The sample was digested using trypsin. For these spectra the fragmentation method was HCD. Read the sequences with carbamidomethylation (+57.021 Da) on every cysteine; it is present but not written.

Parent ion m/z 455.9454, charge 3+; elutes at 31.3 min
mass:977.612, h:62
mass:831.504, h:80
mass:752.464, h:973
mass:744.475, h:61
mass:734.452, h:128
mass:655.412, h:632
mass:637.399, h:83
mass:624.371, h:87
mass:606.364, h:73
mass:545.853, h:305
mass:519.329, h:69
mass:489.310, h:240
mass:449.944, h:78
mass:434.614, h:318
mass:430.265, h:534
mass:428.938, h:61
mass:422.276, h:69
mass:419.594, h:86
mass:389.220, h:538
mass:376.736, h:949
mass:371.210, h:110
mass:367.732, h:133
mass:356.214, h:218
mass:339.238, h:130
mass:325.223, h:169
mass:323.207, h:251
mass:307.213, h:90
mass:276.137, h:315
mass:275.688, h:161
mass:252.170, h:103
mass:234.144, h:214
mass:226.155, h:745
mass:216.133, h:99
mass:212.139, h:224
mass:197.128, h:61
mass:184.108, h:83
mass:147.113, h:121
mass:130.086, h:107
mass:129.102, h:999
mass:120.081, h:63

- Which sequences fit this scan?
  #1 M(ox)KLPKPPKPVSK: almost certain

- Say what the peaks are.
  [(129.102, "y1-H2O+"), (752.464, "y7+"), (376.736, "y7++"), (226.155, "int PK"), (655.412, "y6+"), (389.220, "b3+"), (430.265, "y4+"), (434.614, "p-CH4SO+++"), (276.137, "b2+"), (545.853, "y10++"), (323.207, "int PKP"), (489.310, "y9++"), (212.139, "b2-CH4SO+"), (356.214, "b6++"), (234.144, "y2+"), (325.223, "b3-CH4SO+"), (367.732, "y7-H2O++"), (339.238, "int KLP"), (734.452, "y7-H2O+"), (147.113, "y1+"), (371.210, "b3-H2O+"), (130.086, "y1-NH3+"), (216.133, "y2-H2O+"), (637.399, "y6-H2O+"), (449.944, "p-H2O+++"), (606.364, "int PPKPVS"), (519.329, "int PPKPV"), (422.276, "b4-CH4SO+"), (977.612, "y9+"), (197.128, "int PV"), (744.475, "b7-CH4SO+")]

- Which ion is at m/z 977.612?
  m/z 977.612 represents y9+, namely the last 9 residues (PKPPKPVSK), charge 1+.

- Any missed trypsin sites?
  The count is 1, after K2.

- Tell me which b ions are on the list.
  b2, b3 and b6.

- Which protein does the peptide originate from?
  HLA class II histocompatibility antigen gamma chain (CD74, P04233), residues 95 to 106.